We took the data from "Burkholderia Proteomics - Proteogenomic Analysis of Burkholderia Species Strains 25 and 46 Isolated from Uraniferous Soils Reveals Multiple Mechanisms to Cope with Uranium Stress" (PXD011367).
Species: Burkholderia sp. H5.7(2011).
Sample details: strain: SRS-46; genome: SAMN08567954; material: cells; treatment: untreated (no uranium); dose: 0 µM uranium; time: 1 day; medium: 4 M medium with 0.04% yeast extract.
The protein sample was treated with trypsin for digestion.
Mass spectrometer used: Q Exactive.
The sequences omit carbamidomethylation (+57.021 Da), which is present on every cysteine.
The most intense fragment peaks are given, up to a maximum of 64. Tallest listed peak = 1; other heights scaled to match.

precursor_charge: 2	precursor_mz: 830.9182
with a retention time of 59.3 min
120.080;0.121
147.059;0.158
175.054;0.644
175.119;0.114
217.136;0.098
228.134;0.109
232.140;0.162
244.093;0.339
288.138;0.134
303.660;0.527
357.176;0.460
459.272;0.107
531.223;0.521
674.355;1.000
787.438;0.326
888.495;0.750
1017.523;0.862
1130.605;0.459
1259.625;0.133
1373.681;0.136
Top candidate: [+43.0058]-MLNELETLSQNIGR (0.85)
Modifications: carbamylation on the N-terminus
Calculated monoisotopic mass: 1659.8250 Da
Precursor error: -1.9 ppm
Share of listed intensity explained: 88%
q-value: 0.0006
Measured neutral mass: 1659.822 Da
Residues the ladder does not order: N3-E4, S9-Q10, N11-I12
Interpreted peaks:
120.080;0.121 (none)
147.059;0.158 (a1)
175.054;0.644 (b1)
175.119;0.114 (y1)
217.136;0.098 (none)
228.134;0.109 (LN internal)
232.140;0.162 (y2)
244.093;0.339 (NE internal)
288.138;0.134 (b2)
303.660;0.527 (none)
357.176;0.460 (LNE internal)
459.272;0.107 (y4)
531.223;0.521 (b4)
674.355;1.000 (y6)
787.438;0.326 (y7)
888.495;0.750 (y8)
1017.523;0.862 (y9)
1130.605;0.459 (y10)
1259.625;0.133 (none)
1373.681;0.136 (y12)